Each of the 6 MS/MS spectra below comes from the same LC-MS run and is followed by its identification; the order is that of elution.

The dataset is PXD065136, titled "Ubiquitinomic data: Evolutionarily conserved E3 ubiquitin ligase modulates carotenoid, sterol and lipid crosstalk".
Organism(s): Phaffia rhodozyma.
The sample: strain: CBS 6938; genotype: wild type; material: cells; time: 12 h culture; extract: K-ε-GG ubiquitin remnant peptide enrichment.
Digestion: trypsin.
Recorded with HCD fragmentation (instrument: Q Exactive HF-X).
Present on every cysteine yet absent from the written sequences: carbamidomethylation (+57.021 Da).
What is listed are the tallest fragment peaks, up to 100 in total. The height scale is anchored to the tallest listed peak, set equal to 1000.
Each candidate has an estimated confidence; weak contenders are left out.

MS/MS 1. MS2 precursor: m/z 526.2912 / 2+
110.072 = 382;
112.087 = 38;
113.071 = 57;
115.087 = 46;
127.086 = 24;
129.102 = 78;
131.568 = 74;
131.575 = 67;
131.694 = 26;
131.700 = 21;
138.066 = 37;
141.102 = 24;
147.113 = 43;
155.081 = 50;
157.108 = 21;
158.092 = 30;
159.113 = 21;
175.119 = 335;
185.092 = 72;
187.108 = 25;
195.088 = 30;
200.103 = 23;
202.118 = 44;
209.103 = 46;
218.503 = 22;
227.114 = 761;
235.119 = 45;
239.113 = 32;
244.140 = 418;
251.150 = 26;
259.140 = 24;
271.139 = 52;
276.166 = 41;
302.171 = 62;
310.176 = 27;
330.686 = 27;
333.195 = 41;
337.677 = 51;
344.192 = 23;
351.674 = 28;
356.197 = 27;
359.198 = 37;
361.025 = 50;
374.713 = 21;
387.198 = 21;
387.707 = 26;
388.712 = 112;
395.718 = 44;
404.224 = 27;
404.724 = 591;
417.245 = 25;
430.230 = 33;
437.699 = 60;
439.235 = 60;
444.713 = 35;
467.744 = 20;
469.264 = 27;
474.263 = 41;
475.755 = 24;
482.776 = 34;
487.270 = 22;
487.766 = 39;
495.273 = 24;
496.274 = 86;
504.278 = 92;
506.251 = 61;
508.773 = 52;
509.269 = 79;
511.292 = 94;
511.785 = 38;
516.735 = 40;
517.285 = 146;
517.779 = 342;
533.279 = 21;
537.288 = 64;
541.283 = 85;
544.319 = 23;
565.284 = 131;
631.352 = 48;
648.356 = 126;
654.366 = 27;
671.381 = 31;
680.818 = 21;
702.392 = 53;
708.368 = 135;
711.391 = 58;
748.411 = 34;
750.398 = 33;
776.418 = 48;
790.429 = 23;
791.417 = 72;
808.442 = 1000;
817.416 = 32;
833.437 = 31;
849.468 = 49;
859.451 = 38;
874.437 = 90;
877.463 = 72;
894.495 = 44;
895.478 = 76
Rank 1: SRPGLHQTR (prob. 0.99)
Peak labels: 110.072 = Imm-H; 112.087 = Imm-R-NH3; 127.086 = PG-CO internal; 155.081 = PG internal; 157.108 = y1-H2O; 158.092 = y1-NH3; 175.119 = y1; 227.114 = b2-NH3; 244.140 = b2; 251.150 = LH internal; 259.140 = y2-NH3; 276.166 = y2; 356.197 = y6²⁺; 387.198 = y3-NH3; 388.712 = b7²⁺; 395.718 = y7-H2O²⁺; 404.224 = y3; 404.724 = y7²⁺; 430.230 = b8-H2O²⁺; 439.235 = b8²⁺; 474.263 = y8-NH3²⁺; 482.776 = y8²⁺; 517.285 = p-H2O²⁺; 517.779 = p-NH3²⁺; 533.279 = PGLHQ internal; 541.283 = y4; 648.356 = b6; 654.366 = y5; 711.391 = y6; 776.418 = b7; 790.429 = y7-H2O; 791.417 = y7-NH3; 808.442 = y7; 849.468 = a8; 859.451 = b8-H2O; 877.463 = b8

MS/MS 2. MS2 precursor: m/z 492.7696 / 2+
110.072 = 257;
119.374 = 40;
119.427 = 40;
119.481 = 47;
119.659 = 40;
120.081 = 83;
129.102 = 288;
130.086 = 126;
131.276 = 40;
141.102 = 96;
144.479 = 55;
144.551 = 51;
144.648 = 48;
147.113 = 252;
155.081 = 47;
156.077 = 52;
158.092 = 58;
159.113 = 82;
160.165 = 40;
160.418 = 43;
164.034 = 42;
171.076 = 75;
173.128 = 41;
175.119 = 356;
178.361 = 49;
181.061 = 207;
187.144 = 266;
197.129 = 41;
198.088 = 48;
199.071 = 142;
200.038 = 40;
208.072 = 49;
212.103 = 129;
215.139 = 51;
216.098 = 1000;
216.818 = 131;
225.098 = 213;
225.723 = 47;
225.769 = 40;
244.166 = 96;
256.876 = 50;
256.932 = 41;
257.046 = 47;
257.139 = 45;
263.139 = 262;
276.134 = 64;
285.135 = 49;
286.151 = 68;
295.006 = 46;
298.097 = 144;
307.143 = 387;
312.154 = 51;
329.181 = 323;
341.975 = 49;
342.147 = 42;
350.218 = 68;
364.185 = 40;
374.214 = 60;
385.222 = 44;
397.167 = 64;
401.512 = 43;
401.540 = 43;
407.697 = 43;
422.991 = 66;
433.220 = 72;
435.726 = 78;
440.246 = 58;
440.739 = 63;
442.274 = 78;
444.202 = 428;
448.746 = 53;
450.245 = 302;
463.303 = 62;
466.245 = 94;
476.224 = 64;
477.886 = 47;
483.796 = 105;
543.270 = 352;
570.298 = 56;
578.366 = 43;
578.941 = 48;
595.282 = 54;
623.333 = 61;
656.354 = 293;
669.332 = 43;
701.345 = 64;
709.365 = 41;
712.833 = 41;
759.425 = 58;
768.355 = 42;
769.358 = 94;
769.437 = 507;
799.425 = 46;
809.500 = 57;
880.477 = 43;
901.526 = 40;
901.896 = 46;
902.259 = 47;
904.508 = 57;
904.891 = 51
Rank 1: SQLLVHCK (prob. 0.99)
Peak labels: 110.072 = Imm-H; 129.102 = y1-H2O; 130.086 = y1-NH3; 147.113 = y1; 198.088 = b2-H2O; 199.071 = b2-NH3; 216.098 = b2; 298.097 = HC internal; 307.143 = y2; 312.154 = b3-NH3; 329.181 = b3; 350.218 = LVH internal; 385.222 = y6²⁺; 397.167 = VHC internal; 440.739 = y7-NH3²⁺; 444.202 = y3; 463.303 = LLVH internal; 543.270 = y4; 656.354 = y5; 769.437 = y6; 880.477 = y7-NH3

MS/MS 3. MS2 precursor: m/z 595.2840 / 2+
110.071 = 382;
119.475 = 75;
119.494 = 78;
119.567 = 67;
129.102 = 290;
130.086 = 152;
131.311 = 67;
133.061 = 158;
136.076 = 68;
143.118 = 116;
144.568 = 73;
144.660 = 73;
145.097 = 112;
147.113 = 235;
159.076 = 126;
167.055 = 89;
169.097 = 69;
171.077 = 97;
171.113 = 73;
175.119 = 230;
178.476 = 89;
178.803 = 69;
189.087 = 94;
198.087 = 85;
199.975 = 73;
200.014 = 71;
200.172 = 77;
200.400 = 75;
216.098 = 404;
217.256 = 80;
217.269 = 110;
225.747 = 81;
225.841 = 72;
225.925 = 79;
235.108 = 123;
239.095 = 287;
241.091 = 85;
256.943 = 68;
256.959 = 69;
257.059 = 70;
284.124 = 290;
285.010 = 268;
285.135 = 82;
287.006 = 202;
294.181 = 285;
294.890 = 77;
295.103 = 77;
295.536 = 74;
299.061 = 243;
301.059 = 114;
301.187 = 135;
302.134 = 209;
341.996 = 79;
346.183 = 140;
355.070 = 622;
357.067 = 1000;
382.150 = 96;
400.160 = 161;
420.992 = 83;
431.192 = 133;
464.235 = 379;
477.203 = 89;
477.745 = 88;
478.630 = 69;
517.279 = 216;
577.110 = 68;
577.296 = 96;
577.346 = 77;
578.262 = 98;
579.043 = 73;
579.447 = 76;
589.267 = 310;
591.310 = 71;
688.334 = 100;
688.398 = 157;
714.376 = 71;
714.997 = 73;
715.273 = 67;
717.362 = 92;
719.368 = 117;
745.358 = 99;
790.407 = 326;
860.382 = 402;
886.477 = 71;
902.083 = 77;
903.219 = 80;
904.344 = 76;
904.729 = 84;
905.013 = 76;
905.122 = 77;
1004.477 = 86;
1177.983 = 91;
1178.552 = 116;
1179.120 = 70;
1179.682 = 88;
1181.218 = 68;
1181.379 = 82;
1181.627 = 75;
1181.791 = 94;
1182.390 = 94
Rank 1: DFHAQDTTVR (prob. 0.90)
Peak labels: 110.071 = Imm-H; 175.119 = y1; 235.108 = a2; 382.150 = b3-H2O; 400.160 = b3; 464.235 = y8²⁺; 591.310 = y5; 719.368 = y6; 790.407 = y7

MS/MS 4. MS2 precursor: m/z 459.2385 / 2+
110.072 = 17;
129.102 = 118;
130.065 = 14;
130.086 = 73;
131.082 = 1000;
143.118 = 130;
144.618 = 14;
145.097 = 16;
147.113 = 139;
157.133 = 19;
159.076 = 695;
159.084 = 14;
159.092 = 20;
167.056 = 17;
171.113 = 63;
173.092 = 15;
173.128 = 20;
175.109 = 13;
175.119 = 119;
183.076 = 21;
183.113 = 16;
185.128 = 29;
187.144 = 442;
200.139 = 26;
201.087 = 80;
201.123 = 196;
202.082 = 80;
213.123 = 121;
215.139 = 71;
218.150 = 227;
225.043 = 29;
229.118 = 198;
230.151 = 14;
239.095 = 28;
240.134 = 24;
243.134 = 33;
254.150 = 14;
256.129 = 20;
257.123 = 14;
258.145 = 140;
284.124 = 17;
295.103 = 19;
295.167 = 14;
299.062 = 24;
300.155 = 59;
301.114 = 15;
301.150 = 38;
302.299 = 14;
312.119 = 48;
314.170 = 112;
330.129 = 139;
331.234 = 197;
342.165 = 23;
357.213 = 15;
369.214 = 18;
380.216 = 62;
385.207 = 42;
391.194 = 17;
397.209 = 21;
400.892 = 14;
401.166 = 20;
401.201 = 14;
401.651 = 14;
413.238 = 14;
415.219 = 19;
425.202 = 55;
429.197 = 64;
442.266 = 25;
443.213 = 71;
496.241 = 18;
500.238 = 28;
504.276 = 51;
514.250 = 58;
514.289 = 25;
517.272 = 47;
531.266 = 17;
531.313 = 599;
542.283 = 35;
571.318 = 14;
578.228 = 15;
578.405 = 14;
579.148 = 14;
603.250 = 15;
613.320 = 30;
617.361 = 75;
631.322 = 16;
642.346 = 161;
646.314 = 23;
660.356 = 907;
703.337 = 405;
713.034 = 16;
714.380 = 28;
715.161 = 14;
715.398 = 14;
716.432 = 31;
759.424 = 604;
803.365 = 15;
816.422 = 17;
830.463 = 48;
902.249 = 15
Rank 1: TLGENLDR (prob. 0.90)
Peak labels: 175.119 = y1; 187.144 = a2; 215.139 = b2; 254.150 = b3-H2O; 401.201 = b4; 517.272 = y4; 646.314 = y5; 703.337 = y6; 816.422 = y7
Apparently also in the isolation window: SAVEAELAK (2+, m/z 459.25): 147.113 = y1; 159.076 = b2; 218.150 = y2; 258.145 = b3; 331.234 = y3; 531.313 = y5; 660.356 = y6; 759.424 = y7; 830.463 = y8

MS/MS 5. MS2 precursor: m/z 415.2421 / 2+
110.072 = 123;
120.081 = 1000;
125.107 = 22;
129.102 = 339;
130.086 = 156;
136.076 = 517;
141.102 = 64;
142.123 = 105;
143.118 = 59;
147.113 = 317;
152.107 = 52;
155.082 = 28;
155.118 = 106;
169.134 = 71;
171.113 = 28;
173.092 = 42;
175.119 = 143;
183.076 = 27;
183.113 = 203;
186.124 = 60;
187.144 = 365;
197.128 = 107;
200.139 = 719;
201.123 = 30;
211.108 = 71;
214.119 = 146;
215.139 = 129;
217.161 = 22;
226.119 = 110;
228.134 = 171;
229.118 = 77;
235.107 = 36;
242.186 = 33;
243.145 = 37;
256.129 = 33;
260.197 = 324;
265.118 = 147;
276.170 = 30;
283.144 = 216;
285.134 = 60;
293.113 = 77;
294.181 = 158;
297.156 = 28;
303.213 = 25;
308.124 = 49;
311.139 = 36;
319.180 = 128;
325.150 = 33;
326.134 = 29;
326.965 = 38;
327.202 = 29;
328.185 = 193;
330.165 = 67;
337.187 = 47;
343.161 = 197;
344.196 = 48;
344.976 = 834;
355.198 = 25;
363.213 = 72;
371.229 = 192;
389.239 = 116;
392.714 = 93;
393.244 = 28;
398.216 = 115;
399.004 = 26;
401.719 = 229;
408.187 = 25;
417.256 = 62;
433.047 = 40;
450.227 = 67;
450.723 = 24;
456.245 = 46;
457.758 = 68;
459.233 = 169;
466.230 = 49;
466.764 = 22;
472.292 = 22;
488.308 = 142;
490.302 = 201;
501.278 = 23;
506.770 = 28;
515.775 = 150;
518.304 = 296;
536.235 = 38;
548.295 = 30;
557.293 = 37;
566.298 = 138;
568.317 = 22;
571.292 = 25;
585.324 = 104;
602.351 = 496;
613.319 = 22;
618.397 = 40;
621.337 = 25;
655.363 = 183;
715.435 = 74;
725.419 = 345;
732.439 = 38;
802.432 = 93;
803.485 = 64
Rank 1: NLNVELK (prob. 0.99)
Peak labels: 129.102 = y1-H2O; 130.086 = y1-NH3; 147.113 = y1; 200.139 = a2; 211.108 = b2-NH3; 228.134 = b2; 242.186 = y2-H2O; 260.197 = y2; 325.150 = b3-NH3; 327.202 = LNV internal; 343.161 = NVE internal; 371.229 = y3-H2O; 389.239 = y3; 456.245 = LNVE internal; 488.308 = y4; 585.324 = y5-NH3; 602.351 = y5; 715.435 = y6

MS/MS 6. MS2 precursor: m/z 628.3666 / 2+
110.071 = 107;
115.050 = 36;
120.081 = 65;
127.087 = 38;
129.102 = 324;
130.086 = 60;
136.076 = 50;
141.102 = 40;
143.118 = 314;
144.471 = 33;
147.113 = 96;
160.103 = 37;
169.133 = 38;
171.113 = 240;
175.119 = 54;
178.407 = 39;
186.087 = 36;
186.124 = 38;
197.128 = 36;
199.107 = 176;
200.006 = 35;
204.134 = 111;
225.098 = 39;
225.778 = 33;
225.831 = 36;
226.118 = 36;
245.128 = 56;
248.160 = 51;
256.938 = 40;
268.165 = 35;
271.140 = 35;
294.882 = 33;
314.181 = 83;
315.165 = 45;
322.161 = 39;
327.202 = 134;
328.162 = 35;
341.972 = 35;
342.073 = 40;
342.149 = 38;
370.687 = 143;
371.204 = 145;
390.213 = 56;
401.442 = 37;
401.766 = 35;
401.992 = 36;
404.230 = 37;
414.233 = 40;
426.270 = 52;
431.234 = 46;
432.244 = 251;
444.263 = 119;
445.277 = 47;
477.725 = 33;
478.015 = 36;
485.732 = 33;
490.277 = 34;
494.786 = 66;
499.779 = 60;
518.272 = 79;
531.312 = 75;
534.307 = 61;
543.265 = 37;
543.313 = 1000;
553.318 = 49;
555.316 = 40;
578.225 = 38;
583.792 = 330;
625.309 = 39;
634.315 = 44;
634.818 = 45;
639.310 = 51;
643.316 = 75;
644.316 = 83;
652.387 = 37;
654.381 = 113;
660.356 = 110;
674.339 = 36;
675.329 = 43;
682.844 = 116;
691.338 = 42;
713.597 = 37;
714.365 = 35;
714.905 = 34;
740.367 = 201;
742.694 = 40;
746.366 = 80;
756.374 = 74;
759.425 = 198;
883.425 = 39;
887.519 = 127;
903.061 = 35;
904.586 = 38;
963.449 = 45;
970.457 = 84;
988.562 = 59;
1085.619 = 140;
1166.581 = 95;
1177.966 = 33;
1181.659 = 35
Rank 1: GIPTKVEVPSTK (prob. 0.99)
Peak labels: 129.102 = y1-H2O; 130.086 = y1-NH3; 143.118 = a2; 147.113 = y1; 169.133 = VP-CO internal; 171.113 = b2; 197.128 = VP internal; 199.107 = PT internal; 248.160 = y2; 268.165 = b3; 327.202 = PTK internal; 404.230 = b8-NH3²⁺; 414.233 = y4-H2O; 426.270 = PTKV internal; 432.244 = y4; 444.263 = y8²⁺; 494.786 = y9²⁺; 531.312 = y5; 534.307 = y10-H2O²⁺; 543.313 = y10²⁺; 555.316 = b11²⁺; 654.381 = PTKVEV internal; 660.356 = y6; 759.425 = y7; 887.519 = y8; 988.562 = y9; 1085.619 = y10